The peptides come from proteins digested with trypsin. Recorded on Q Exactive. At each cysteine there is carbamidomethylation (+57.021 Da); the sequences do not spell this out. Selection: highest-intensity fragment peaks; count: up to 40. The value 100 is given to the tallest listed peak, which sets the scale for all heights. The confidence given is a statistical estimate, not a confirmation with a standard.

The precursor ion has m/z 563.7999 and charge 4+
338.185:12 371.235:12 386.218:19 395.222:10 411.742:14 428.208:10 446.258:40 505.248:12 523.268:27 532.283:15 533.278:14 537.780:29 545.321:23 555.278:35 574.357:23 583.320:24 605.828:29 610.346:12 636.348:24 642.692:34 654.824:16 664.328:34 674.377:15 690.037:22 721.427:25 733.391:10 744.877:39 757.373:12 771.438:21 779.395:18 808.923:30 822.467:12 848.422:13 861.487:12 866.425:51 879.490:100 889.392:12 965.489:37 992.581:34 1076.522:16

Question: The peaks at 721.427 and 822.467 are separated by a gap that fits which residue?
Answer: Between the peaks lies a gap of 101.040, matching threonine (T), for which the residue mass is 101.048.

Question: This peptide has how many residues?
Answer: Its length is 20 residues.

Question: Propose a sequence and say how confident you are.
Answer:
1) NASHLLKYDSMLGTFKAEVK (0.99)

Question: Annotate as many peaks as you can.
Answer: 338.185 internal-SHL, 411.742 y7^2+, 446.258 y4, 505.248 b5-H2O, 523.268 b5, 574.357 y5, 605.828 y11^2+, 636.348 b6, 654.824 y12-NH3^2+, 721.427 y6, 744.877 y13^2+, 757.373 b14-H2O^2+, 808.923 y14^2+, 822.467 y7, 861.487 y8-H2O, 879.490 y8, 992.581 y9

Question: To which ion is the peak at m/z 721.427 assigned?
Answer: The peak at m/z 721.427 belongs to y6, i.e. the last 6 residues (FKAEVK), charge 1+.

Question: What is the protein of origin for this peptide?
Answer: Glyceraldehyde-3-phosphate dehydrogenase GAPB, chloroplastic (GAPB, P25857), residues 121 to 140 (not unique: other genes encoding it, 2).

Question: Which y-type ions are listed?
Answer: y4, y5, y6, y7, y8, y9, y11, y13 and y14.